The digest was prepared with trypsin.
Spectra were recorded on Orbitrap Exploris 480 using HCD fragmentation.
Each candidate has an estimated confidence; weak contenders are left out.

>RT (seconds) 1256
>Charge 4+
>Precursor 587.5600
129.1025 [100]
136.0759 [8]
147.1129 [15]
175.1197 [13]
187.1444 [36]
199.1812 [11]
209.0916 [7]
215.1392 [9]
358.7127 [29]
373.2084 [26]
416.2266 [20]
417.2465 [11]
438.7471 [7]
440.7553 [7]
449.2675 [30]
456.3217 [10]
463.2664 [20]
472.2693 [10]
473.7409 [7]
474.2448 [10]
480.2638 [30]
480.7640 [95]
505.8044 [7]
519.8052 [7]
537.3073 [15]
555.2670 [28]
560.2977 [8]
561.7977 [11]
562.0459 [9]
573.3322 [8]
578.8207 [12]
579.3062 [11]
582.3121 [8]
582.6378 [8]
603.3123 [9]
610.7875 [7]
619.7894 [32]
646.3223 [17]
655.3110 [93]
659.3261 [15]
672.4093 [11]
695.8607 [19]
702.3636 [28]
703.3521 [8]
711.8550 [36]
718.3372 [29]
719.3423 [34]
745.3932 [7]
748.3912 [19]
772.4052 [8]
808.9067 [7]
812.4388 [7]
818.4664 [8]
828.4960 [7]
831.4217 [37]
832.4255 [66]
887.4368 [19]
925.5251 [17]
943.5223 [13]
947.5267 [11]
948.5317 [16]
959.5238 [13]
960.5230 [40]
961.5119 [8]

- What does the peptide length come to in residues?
  Residues: 21.

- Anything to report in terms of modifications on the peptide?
  The answer is no.

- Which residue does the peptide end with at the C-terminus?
  Residue: arginine (R).

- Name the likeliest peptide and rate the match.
  NKLRENGLIAEYDDSGAIGRR, probability 98%

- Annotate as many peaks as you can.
  y1 175.1197
y7^2+ 358.7127
y8^2+ 416.2266
y9^2+ 473.7409
y10^2+ 555.2670
y11^2+ 619.7894
y12^2+ 655.3110
y13^2+ 711.8550
y19^3+ 702.3636
b7 812.4388
b8 925.5251
b8^2+ 463.2664
b9^2+ 519.8052
y11-18^2+ 610.7875
imm Y 136.0759
Likely co-fragmented peptide: TLKLDADLER (2+), giving b2 215.1392, y3 417.2465, b4 456.3217, y5 603.3123, y6 718.3372, y7 831.4217, y8 959.5238